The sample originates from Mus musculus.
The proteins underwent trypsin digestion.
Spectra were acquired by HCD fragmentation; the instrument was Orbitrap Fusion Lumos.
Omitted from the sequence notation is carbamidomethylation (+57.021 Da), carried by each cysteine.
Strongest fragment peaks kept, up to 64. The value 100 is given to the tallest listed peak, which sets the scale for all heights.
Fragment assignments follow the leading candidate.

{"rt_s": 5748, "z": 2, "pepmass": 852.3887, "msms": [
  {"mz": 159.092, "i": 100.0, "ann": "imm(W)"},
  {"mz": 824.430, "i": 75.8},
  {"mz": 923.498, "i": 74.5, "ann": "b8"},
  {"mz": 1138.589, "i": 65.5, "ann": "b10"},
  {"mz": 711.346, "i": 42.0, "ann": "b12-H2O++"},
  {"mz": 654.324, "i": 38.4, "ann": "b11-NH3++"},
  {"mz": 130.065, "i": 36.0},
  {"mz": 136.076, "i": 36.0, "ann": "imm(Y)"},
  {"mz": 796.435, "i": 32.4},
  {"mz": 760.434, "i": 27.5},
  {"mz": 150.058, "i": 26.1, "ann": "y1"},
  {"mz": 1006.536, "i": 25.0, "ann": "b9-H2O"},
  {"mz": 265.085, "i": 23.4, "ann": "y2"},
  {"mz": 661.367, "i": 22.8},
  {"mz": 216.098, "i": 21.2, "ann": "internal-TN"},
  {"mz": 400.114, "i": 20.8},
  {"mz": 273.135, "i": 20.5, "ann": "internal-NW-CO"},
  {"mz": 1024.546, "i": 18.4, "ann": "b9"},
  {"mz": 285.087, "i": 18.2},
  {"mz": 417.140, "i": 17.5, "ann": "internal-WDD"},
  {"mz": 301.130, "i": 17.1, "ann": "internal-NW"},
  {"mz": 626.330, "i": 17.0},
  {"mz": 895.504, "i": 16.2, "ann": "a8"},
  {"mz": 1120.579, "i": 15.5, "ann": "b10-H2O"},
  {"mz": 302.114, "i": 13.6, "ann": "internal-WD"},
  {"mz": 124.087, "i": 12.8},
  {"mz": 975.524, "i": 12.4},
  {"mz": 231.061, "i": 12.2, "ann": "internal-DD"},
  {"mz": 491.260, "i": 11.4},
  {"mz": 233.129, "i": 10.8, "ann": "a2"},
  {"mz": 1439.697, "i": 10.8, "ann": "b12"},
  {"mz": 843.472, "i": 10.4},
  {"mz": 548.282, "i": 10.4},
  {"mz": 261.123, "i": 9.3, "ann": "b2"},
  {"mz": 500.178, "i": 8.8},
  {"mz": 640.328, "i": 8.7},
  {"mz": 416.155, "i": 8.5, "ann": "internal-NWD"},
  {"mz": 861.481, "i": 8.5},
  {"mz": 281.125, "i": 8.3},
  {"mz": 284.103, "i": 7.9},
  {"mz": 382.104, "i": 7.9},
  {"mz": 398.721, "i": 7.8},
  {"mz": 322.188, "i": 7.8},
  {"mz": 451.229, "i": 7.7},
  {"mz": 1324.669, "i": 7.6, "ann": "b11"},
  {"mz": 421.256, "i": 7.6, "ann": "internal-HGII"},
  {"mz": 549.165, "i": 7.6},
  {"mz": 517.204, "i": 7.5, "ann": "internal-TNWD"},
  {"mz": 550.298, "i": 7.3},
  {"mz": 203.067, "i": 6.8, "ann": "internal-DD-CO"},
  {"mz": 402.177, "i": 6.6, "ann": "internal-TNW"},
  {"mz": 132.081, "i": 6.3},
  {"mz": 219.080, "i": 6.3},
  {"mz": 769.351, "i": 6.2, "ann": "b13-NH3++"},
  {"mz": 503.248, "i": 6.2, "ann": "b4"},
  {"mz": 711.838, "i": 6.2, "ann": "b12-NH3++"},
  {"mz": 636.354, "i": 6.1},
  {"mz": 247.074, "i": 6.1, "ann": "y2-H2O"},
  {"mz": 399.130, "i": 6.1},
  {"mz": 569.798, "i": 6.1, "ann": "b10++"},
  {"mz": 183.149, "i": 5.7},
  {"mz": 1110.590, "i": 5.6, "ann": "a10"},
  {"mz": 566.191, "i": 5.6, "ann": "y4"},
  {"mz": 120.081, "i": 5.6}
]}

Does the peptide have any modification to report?
Modifications to report: none.

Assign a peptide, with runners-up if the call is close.
YPIEHGIITNWDDM (confident)

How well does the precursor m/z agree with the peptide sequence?
A theoretical m/z of 852.3903 puts the error at -1.9 ppm.

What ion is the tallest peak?
The ion at m/z 159.092 is imm(W), corresponding to the immonium ion of tryptophan.

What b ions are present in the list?
b2, b4, b8, b9, b10, b11 and b12.